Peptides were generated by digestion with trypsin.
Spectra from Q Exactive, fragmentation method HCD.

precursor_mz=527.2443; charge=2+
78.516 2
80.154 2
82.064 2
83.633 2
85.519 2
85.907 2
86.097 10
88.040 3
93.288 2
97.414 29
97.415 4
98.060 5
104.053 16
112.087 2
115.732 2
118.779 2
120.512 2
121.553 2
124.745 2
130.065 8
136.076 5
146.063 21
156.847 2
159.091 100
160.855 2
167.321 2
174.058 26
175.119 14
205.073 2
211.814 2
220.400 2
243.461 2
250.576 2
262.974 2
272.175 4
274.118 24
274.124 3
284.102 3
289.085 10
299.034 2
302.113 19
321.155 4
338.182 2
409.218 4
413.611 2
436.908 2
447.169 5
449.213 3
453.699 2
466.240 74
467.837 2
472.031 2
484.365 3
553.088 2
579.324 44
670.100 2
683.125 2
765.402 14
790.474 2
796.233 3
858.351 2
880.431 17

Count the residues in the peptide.
Number of residues: 8.

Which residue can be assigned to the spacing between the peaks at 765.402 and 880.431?
Delta = 115.029; match: aspartate (D) (residue mass 115.027).

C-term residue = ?
Arginine [R].

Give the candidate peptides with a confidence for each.
[Acetyl]-MDWIGAYR (confident)

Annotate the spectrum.
L/I immonium (86.097), D immonium (88.040), M immonium (104.053), R-NH3 immonium (112.087), Y immonium (136.076), a1 (146.063), W immonium (159.091), b1 (174.058), y1 (175.119), int(DW-CO) (274.118), b2 (289.085), int(DW) (302.113), y2-NH3 (321.155), y2 (338.182), y3 (409.218), a3 (447.169), y4-NH3 (449.213), y4 (466.240), y5 (579.324), y6 (765.402), y7 (880.431)

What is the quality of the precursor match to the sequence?
Calculated m/z 527.2448 implies an error of -0.9 ppm.

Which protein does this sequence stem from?
Seed maturation protein PM31 (PM31, Q9XET1), residues 1 to 8.